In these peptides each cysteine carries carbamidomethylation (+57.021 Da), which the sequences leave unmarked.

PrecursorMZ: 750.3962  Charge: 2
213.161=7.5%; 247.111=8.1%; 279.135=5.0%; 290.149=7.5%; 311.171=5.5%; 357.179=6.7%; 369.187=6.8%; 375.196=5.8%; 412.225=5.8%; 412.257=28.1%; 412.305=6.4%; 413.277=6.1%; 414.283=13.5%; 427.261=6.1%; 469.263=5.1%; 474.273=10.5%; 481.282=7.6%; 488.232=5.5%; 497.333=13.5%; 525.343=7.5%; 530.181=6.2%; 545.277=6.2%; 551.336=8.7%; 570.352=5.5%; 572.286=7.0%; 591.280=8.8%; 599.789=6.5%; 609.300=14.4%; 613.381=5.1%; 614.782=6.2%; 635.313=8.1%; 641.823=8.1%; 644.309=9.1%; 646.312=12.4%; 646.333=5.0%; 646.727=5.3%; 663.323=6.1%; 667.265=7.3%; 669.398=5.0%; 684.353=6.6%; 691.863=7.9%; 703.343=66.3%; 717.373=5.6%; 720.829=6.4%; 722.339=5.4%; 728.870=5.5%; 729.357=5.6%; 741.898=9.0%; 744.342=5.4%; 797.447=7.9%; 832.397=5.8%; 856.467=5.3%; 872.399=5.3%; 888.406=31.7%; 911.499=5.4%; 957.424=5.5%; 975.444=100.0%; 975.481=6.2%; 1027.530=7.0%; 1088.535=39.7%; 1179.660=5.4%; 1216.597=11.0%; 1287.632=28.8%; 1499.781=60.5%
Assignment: VIAQLSGQGGDALDR
Certainty: firm
Next best: none
Molecular formula: C62H106N20O23
Calculated mass: 1498.7740 Da
Mass error: +2.6 ppm
Backbone bonds with an ion: 11 of 14
Protein match: ABC transporter, permease protein (BruAb1_0008, Q57G03)
Species: Brucella abortus
Labelled peaks:
213.16	b2
290.15	y2
357.18	int. GDAL
412.26	b4
474.27	y4
488.23	y10++
525.34	b5
599.79	y12-H2O++
635.31	y13-H2O++
644.31	y13++
646.31	y6
669.40	b7
691.86	y14-H2O++
703.34	y7
797.45	b8
888.41	y9
911.50	b10
957.42	y10-H2O
975.44	y10
1088.54	y11
1216.60	y12
1287.63	y13
1499.78	parent

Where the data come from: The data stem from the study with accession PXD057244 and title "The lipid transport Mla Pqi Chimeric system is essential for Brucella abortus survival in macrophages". In terms of species, the sample is from Brucella abortus. Cells lysed with DDM buffer and sonicated; avidin blocking; MpcA-StrepTag affinity purification on MagStrep XT beads; FASP tryptic digestion; LC-MS/MS on a timsTOF Pro. The proteins had been digested by trypsin. Which instrument? timsTOF Pro.